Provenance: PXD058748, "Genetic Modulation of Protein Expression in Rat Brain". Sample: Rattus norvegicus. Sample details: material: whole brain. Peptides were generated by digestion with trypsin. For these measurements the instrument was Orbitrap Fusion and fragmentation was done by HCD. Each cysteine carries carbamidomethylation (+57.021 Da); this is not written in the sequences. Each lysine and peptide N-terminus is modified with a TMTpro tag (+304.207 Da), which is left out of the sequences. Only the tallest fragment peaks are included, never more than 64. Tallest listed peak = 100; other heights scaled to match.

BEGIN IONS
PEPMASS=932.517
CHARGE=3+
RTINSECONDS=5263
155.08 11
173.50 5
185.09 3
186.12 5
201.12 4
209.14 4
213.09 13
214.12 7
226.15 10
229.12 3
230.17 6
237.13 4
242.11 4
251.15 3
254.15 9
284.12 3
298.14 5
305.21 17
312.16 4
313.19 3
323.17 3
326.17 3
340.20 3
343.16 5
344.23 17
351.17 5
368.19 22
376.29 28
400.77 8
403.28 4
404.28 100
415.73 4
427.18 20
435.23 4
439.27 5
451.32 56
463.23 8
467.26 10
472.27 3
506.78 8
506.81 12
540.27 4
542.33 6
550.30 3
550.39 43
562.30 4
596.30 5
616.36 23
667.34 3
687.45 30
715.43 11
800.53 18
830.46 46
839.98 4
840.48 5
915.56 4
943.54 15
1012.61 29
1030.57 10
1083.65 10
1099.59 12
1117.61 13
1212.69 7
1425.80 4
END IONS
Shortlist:
1) VPDVDISSPGVNVEAPDIHVK: almost certain, 99%
Mods: only the fixed ones | Cleavages seen: 16 of 20 | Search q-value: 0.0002 | Protein's organism: Rattus norvegicus | Neutral mass: 2794.529 Da | Residues whose order the peaks leave open: P2-D3, P9-V11, N12-V13
Explained peaks: 155.08 (int PG), 185.09 (int SP), 186.12 (int VN-CO), 201.12 (int IS), 209.14 (int HV-CO), 213.09 (int PD), 214.12 (int VN), 229.12 (int DI), 237.13 (int HV), 242.11 (int SPG), 251.15 (int IH), 254.15 (int PGV), 284.12 (int APD), 298.14 (int EAP), 305.21 (intact tag), 312.16 (int PDV), 313.19 (int VNV), 326.17 (int PDI), 343.16 (int NVE), 344.23 (y3 2+), 368.19 (int PGVN), 376.29 (a1), 400.77 (y4 2+), 404.28 (b1), 427.18 (int PDVD), 451.32 (y1), 463.23 (int PDIH), 467.26 (int PGVNV), 506.81 (y6 2+), 540.27 (int PDVDI), 542.33 (y7 2+), 550.39 (y2), 562.30 (int PDIHV), 596.30 (int PGVNVE), 616.36 (b3), 687.45 (y3), 715.43 (b4), 800.53 (y4), 830.46 (b5), 839.98 (y13 2+), 840.48 (y13 2+ isotope), 915.56 (y5), 943.54 (b6), 1012.61 (y6), 1030.57 (b7), 1083.65 (y7), 1099.59 (b8-H2O), 1117.61 (b8), 1212.69 (y8), 1425.80 (y10)